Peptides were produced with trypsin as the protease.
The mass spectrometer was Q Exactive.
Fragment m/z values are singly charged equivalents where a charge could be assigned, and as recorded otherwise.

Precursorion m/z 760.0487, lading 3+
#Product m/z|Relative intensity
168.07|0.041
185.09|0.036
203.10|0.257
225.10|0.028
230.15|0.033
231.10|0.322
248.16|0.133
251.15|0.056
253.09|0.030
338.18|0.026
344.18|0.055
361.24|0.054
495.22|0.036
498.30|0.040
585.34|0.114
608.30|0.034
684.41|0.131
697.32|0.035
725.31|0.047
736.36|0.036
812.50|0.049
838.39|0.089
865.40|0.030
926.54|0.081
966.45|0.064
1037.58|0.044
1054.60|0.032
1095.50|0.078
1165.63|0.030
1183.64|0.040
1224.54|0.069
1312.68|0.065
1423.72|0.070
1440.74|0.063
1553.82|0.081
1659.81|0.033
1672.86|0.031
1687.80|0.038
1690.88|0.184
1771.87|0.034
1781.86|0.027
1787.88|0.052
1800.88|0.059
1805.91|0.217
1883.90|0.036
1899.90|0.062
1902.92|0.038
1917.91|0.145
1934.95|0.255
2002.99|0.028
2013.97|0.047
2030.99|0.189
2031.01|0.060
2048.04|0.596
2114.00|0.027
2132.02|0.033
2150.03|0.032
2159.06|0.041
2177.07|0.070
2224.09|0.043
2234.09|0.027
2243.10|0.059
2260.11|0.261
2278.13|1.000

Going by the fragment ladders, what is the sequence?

The precursor ion at m/z 760.0487 carries charge 3+, so its neutral mass is 2277.124 Da.

Start at 19.018 (water plus a proton) and follow the y series from the C-terminus:
y2 248.16: +229.14 = maybe K + T; order not shown
y3 361.24: +113.08 = L/I
y4 498.30: +137.06 = H
y5 585.34: +87.04 = S
y6 684.41: +99.07 = V
y7 812.50: +128.09 = K
y8 926.54: +114.04 = N
y9 1054.60: +128.06 = Q
y10 1183.64: +129.04 = E
y11 1312.68: +129.04 = E
y12 1440.74: +128.06 = Q
y13 1553.82: +113.08 = L/I
y14 1690.88: +137.06 = H
y15 1805.91: +115.03 = D
y16 1934.95: +129.04 = E
y17 2048.04: +113.09 = L/I
y18 2177.07: +129.03 = E
The gap from the last y ion to the whole peptide (MH+) is 101.06, which corresponds to T

b ladder (N-terminus first), start = proton (1.007):
b2 231.10: +230.09 = maybe E + T, or M + V; order not shown
b3 344.18: +113.08 = L/I
b 725.31: +381.13 = a stretch of undetermined residues
b 838.39: +113.08 = L/I
b 966.45: +128.06 = Q
b 1095.50: +129.05 = E
b 1224.54: +129.04 = E
b 2132.02: +907.48 = a stretch of undetermined residues
MH+ minus water minus the last b ion: 128.10 = K

From b 2132.02, y 248.16 and the neutral mass: 101.04 = T

The matched peptide reads TELEDHLQEEQNKVSHLTK and has a calculated mass of 2277.124 Da. The steps do not tell L from I, so the letters chosen there are not shown by the ladders.

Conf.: near certain, 99%
Fragment annotation:
203.10  a(2)
225.10  int(SH)
230.15  y(2)-H2O
231.10  b(2)
248.16  y(2)
251.15  int(HL)
253.09  int(DH)
338.18  int(SHL)
344.18  b(3)
361.24  y(3)
495.22  int(LEDH)
498.30  y(4)
585.34  y(5)
684.41  y(6)
697.32  a(6)
725.31  b(6)
812.50  y(7)
838.39  b(7)
926.54  y(8)
966.45  b(8)
1037.58  y(9)-NH3
1054.60  y(9)
1095.50  b(9)
1165.63  y(10)-H2O
1183.64  y(10)
1224.54  b(10)
1312.68  y(11)
1423.72  y(12)-NH3
1440.74  y(12)
1553.82  y(13)
1690.88  y(14)
1805.91  y(15)
1934.95  y(16)
2031.01  y(17)-NH3
2048.04  y(17)
2114.00  b(18)-H2O
2132.02  b(18)
2159.06  y(18)-H2O
2177.07  y(18)
2278.13  prec